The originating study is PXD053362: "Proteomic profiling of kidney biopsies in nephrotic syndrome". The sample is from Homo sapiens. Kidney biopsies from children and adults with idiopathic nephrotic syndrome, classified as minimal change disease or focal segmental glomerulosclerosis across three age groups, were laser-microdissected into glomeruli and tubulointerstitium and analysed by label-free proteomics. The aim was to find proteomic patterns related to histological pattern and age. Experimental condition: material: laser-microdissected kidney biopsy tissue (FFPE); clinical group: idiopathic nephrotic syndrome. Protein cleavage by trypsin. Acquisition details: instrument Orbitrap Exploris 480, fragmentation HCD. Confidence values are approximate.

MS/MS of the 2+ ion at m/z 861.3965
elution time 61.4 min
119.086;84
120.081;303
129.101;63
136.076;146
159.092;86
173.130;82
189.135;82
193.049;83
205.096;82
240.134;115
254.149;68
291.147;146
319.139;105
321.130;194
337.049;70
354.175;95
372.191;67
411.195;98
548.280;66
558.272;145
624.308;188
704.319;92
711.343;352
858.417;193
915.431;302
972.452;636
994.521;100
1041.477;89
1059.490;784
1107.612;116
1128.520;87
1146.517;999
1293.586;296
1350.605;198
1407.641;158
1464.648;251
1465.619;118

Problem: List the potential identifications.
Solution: GSLGGGFSSGGFSGGSFSR(+14.02)
ID confidence: good, 90%
Also possible: n/a

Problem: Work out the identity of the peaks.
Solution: y(1) (189.135); y(6) (624.308); y(7) (711.343); y(8) (858.417); y(9) (915.431); y(10) (972.452); y(11) (1059.490); y(12) (1146.517); y(13) (1293.586); y(14) (1350.605); y(15) (1407.641); y(15)^2 (704.319); y(16) (1464.648); b(5) (372.191); y(11)-H2O (1041.477); b(3)-H2O (240.134); b(5)-H2O (354.175); b(6)-H2O (411.195); b(7)-H2O (558.272); internal-GF (205.096); internal-GGGF (319.139); immonium F (120.081)

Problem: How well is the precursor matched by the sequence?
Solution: Error -1.2 ppm vs. calculated m/z 861.3975.

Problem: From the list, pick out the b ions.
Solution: b5.

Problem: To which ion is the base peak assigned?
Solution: The peak at m/z 1146.517 is y(12): the last 12 residues (SSGGFSGGSFSR), charge 1+.

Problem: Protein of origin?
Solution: Keratin, type I cytoskeletal 10 (KRT10, P13645), residues 41 to 59.